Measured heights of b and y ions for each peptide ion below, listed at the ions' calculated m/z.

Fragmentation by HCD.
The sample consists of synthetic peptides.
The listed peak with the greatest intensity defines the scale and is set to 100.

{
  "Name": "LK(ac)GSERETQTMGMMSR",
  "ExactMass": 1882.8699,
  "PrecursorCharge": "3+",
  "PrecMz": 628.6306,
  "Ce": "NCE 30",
  "peak_list": [[175.119,1,"y1"],[284.197,9,"b2"],[341.218,1,"b3"],[393.191,1,"y3"],[472.246,1,"b8^2"],[536.275,2,"b9^2"],[581.253,12,"y5"],[586.799,1,"b10^2"],[664.299,2,"y11^2"],[712.294,6,"y6"],[728.821,2,"y12^2"],[772.337,5,"y13^2"],[800.847,100,"y14^2"],[813.342,6,"y7"],[885.900,23,"y15^2"],[941.400,1,"y8"]]
}

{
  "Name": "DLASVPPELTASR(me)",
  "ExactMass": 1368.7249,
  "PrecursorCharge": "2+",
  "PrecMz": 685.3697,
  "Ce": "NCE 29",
  "peak_list": [[229.118,14,"b2"],[300.155,9,"b3"],[387.187,7,"b4"],[394.219,3,"y7^2"],[442.745,46,"y8^2"],[486.256,2,"b5"],[787.431,5,"y7"],[884.484,100,"y8"],[983.552,4,"y9"],[1070.584,6,"y10"],[1141.621,2,"y11"]]
}

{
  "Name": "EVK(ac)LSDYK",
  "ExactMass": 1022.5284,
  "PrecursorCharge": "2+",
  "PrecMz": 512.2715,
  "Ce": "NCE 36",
  "peak_list": [[147.113,34,"y1"],[229.118,1,"b2"],[310.176,100,"y2"],[398.216,2,"y6^2"],[399.224,8,"b3"],[425.203,15,"y3"],[512.235,60,"y4"],[625.319,54,"y5"],[795.425,30,"y6"]]
}

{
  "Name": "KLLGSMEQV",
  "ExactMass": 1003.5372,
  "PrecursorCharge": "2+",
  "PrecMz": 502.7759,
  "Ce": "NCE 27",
  "peak_list": [[118.086,34,"y1"],[242.186,12,"b2"],[246.145,21,"y2"],[355.270,31,"b3"],[375.187,3,"y3"],[380.207,16,"b7^2"],[412.292,6,"b4"],[444.236,8,"b8^2"],[499.324,19,"b5"],[506.228,3,"y4"],[630.364,57,"b6"],[650.281,4,"y6"],[759.407,100,"b7"],[763.365,7,"y7"],[887.466,70,"b8"]]
}

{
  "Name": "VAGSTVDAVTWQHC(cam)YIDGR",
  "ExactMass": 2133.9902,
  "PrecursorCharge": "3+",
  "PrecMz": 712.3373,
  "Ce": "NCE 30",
  "peak_list": [[171.113,76,"b2"],[175.119,7,"y1"],[228.134,31,"b3"],[232.140,100,"y2"],[315.166,6,"b4"],[347.167,27,"y3"],[416.214,7,"b5"],[460.251,9,"y4"],[460.706,8,"y7^2"],[524.735,2,"y8^2"],[617.775,16,"y9^2"],[623.315,21,"y5"],[630.309,7,"b7"],[668.299,51,"y10^2"],[717.833,30,"y11^2"],[753.351,45,"y12^2"],[783.345,36,"y6"],[810.865,82,"y13^2"],[838.380,2,"b15^2"],[860.399,44,"y14^2"],[910.923,23,"y15^2"],[920.404,61,"y7"],[954.439,17,"y16^2"],[982.950,55,"y17^2"],[1018.468,30,"y18^2"],[1048.463,39,"y8"],[1234.542,34,"y9"],[1335.590,52,"y10"],[1434.658,11,"y11"],[1505.695,8,"y12"],[1620.722,6,"y13"]]
}

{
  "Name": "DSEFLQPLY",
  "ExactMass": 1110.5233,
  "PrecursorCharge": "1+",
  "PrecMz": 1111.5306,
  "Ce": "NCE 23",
  "peak_list": [[295.165,5,"y2"],[332.109,14,"b3"],[392.218,66,"y3"],[479.177,47,"b4"],[520.277,34,"y4"],[592.261,75,"b5"],[633.361,4,"y5"],[720.320,100,"b6"],[780.429,3,"y6"],[817.373,6,"b7"],[930.457,16,"b8"]]
}

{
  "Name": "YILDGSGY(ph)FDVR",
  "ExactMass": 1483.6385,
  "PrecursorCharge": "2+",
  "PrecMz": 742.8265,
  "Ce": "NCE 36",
  "peak_list": [[175.119,38,"y1"],[274.187,100,"y2"],[277.155,39,"b2"],[389.214,9,"y3"],[536.283,5,"y4"],[779.312,8,"y5"],[836.334,18,"y6"],[923.366,18,"y7"],[980.387,67,"y8"],[1095.414,38,"y9"],[1096.439,11,"b9"],[1208.498,34,"y10"]]
}

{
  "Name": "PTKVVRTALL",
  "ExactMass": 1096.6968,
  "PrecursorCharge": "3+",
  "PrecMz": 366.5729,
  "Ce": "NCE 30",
  "peak_list": [[132.102,97,"y1"],[199.108,28,"b2"],[245.186,5,"y2"],[327.203,6,"b3"],[341.224,8,"b6^2"],[391.748,12,"b7^2"],[426.271,9,"b4"],[427.266,100,"b8^2"],[483.808,29,"b9^2"],[672.440,4,"y6"],[771.509,6,"y7"],[853.525,29,"b8"]]
}

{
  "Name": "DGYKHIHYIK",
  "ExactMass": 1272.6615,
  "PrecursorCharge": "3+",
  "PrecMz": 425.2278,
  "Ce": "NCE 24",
  "peak_list": [[147.113,55,"y1"],[173.056,10,"b2"],[260.197,10,"y2"],[280.663,48,"y4^2"],[337.205,38,"y5^2"],[405.735,41,"y6^2"],[423.260,41,"y3"],[426.212,34,"b7^2"],[469.782,55,"y7^2"],[507.743,100,"b8^2"],[551.314,45,"y8^2"],[560.319,52,"y4"],[564.285,65,"b9^2"],[579.825,62,"y9^2"],[601.273,24,"b5"],[673.403,17,"y5"],[714.357,17,"b6"],[810.462,17,"y6"]]
}

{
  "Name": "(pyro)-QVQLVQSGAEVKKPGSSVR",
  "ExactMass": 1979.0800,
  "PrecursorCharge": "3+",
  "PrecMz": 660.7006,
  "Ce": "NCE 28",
  "peak_list": [[175.119,3,"y1"],[211.108,6,"b2"],[301.666,2,"y6^2"],[339.166,93,"b3"],[365.714,2,"y7^2"],[429.761,2,"y8^2"],[452.250,48,"b4"],[479.296,3,"y9^2"],[543.817,2,"y10^2"],[551.319,13,"b5"],[579.336,3,"y11^2"],[602.326,21,"y6"],[607.846,14,"y12^2"],[651.362,52,"y13^2"],[715.392,100,"y14^2"],[730.421,6,"y7"],[764.926,76,"y15^2"],[766.409,1,"b7"],[821.468,31,"y16^2"],[858.516,4,"y8"],[885.497,1,"y17^2"],[957.584,1,"y9"]]
}

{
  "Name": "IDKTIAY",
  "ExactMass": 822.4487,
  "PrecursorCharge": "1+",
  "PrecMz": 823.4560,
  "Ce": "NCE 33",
  "peak_list": [[182.081,5,"y1"],[229.118,5,"b2"],[253.118,8,"y2"],[357.213,46,"b3"],[458.261,100,"b4"],[571.345,32,"b5"],[595.345,9,"y5"],[642.382,33,"b6"],[710.372,4,"y6"]]
}

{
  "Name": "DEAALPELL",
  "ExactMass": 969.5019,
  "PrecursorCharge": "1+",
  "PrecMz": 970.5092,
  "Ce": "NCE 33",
  "peak_list": [[132.102,5,"y1"],[245.077,30,"b2"],[245.186,19,"y2"],[316.114,100,"b3"],[374.229,4,"y3"],[387.151,63,"b4"],[471.281,67,"y4"],[500.235,6,"b5"],[584.365,6,"y5"],[726.330,4,"b7"]]
}

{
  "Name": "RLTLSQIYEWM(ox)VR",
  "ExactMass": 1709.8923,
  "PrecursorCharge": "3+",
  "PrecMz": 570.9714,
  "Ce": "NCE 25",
  "peak_list": [[175.119,7,"y1"],[274.187,7,"y2"],[286.182,3,"b5^2"],[304.155,3,"y4^2"],[350.211,5,"b6^2"],[368.676,2,"y5^2"],[406.753,12,"b7^2"],[421.223,9,"y3"],[450.208,24,"y6^2"],[484.324,15,"b4"],[488.285,6,"b8^2"],[506.750,4,"y7^2"],[552.806,2,"b9^2"],[571.356,32,"b5"],[607.302,49,"y4"],[699.415,100,"b6"],[736.345,53,"y5"],[812.499,59,"b7"],[899.408,75,"y6"],[975.562,8,"b8"],[1012.492,13,"y7"],[1104.605,5,"b9"]]
}

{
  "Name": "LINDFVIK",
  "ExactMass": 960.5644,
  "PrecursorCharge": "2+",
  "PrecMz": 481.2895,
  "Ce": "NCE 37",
  "peak_list": [[147.113,58,"y1"],[227.175,32,"b2"],[260.197,100,"y2"],[341.218,2,"b3"],[359.265,42,"y3"],[456.245,4,"b4"],[506.334,41,"y4"],[603.314,1,"b5"],[621.361,15,"y5"],[702.382,2,"b6"],[735.404,77,"y6"],[848.488,20,"y7"]]
}